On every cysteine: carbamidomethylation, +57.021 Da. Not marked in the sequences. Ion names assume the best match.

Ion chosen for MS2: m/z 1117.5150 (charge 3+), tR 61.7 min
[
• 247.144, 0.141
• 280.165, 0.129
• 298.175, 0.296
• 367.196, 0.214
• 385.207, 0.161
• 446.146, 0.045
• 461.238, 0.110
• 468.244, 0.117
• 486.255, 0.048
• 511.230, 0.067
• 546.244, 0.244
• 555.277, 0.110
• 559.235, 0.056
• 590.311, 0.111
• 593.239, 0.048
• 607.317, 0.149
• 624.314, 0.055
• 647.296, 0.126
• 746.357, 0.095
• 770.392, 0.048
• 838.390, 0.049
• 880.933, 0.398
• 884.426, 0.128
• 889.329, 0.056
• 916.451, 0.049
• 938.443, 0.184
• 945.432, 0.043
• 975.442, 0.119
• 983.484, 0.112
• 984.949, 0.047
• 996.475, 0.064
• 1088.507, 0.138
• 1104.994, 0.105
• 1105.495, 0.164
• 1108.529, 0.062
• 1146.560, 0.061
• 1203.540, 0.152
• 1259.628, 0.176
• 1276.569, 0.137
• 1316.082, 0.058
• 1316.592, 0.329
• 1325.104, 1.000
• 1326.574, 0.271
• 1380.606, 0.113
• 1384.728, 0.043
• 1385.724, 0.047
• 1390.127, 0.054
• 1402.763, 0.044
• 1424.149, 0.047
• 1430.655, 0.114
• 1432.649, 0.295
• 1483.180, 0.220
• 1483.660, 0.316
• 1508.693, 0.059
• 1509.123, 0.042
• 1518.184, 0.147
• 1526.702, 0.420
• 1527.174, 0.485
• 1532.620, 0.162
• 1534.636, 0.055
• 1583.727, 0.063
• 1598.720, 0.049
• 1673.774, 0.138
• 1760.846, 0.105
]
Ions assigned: y(5) 607.317, y(6) +Y 770.392, y(7) +N 884.426, y(8) +V 983.484, y(9) +Y 1146.560, y(10) +I 1259.628, y(14) 1760.846, y(14)++ 880.933, y(15)++ +D 938.443, y(18)++ +SMD 1104.994, y(21)++ +TNQ 1276.569, y(22)++ +P 1325.104, y(24)++ +SQ 1432.649, y(25)++ +T 1483.180, y(26)++ +S 1526.702, b(3) +SPI 298.175, b(4) +S 385.207, b(5) +T 486.255, y(22)-H2O++ 1316.082, y(22)-NH3++ 1316.592, y(23)-NH3++ 1380.606, y(24)-NH3++ 1424.149, y(26)-NH3++ 1518.184, b(3)-H2O 280.165, b(4)-H2O 367.196, b(5)-H2O 468.244, b(6)-H2O 555.277, b(10)-NH3 996.475, y(18)++ M+1 1105.495
ID: SPISTSQPTNQSMDDTREDIYVNYPTFSR isolated at M+1
Probability: 90%
Modifications: none
Chemical formula: C142H217N39O53S
Theoretical neutral mass: 3348.5205 Da
Intensity explained: 60%
Bond coverage: 14 of 28
Organism: Homo sapiens
Neutral mass: 3349.523 Da (M+1 peak)
Order not shown by the fragments: S1-I3, S6-Q7, T9-Q11, S12-D14, T16-D19, P25-R29

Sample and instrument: Source organism: Homo sapiens. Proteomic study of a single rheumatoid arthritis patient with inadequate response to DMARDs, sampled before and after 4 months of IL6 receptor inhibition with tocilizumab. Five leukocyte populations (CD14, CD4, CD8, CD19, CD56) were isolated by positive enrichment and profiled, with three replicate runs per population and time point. Sample details: clinical group: rheumatoid arthritis; material: CD4+ T cells; treatment: tocilizumab; time: 4 months; method: LC-MS/MS Q Exactive. Protein digestion was performed with trypsin. Note that fragmentation was by HCD.